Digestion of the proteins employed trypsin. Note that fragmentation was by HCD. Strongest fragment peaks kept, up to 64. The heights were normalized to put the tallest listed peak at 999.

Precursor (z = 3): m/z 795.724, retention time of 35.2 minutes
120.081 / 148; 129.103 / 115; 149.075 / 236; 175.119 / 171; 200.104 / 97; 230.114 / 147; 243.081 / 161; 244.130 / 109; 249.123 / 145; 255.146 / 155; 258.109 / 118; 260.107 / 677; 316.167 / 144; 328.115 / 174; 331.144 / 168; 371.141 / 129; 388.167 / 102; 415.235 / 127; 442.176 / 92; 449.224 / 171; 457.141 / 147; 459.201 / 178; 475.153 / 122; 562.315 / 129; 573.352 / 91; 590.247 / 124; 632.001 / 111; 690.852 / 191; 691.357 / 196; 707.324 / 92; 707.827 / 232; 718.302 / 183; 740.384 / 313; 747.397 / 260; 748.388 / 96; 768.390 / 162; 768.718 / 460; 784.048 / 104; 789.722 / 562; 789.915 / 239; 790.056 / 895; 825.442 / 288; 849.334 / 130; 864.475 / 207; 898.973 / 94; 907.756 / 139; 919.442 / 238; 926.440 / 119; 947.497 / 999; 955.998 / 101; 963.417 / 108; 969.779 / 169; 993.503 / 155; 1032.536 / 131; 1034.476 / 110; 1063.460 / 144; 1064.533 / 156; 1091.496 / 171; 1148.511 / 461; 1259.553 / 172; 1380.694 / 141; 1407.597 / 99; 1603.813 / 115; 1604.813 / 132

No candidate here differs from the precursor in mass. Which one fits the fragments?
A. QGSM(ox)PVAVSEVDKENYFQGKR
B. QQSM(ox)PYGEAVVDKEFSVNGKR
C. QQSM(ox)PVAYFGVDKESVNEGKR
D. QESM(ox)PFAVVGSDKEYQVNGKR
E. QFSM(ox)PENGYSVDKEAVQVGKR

It's D: QESM(ox)PFAVVGSDKEYQVNGKR. Matched fragment ions of the b and y series: 1 for A, 2 for B, 1 for C, 13 for D and 2 for E.

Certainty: secure
Labelled peaks:
120.081: imm F
175.119: y1+
230.114: a2+
244.130: int DK
258.109: b2+
316.167: int PFA
328.115: b3-NH3+
415.235: int PFAV
475.153: b4-NH3+
573.352: y5+
690.852: y12++
691.357: y12++ 13C
740.384: y13++
789.722: prec-H2O+++
789.915: y14++
790.056: prec-NH3+++
825.442: y15++
864.475: y7+
898.973: y16++
947.497: y17++
993.503: y8+
1032.536: y19-CH4SO++
1064.533: y19++
1380.694: y12+